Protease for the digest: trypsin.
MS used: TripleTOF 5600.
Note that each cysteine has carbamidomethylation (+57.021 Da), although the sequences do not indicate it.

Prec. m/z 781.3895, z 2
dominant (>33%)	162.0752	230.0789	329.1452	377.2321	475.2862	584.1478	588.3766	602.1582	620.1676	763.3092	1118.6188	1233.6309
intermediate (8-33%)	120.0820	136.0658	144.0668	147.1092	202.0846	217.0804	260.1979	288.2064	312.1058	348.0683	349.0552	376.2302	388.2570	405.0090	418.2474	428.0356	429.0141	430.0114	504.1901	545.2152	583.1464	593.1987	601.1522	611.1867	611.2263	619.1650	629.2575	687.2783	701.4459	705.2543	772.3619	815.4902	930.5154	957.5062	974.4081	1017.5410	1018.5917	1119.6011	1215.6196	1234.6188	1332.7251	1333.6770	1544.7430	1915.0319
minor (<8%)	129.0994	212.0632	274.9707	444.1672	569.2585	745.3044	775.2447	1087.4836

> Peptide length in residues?
It has 14 residues.

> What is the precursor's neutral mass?
1560.764 Da, calculated as (m/z − 1.00728) × 2.

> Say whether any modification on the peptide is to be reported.
The answer is no.

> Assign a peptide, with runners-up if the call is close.
NDVDTSDNILSQLK [secure]

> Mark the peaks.
mz,ion
1233.6309,y11
329.1452,b3
1118.6188,y10
230.0789,b2
475.2862,y4
588.3766,y5
1017.5410,y9
930.5154,y8
1332.7251,y12
815.4902,y7
545.2152,b5
202.0846,a2
260.1979,y2
1215.6196,y11-H2O
388.2570,y3
701.4459,y6
974.4081,b9
444.1672,b4
212.0632,b2-H2O
1087.4836,b10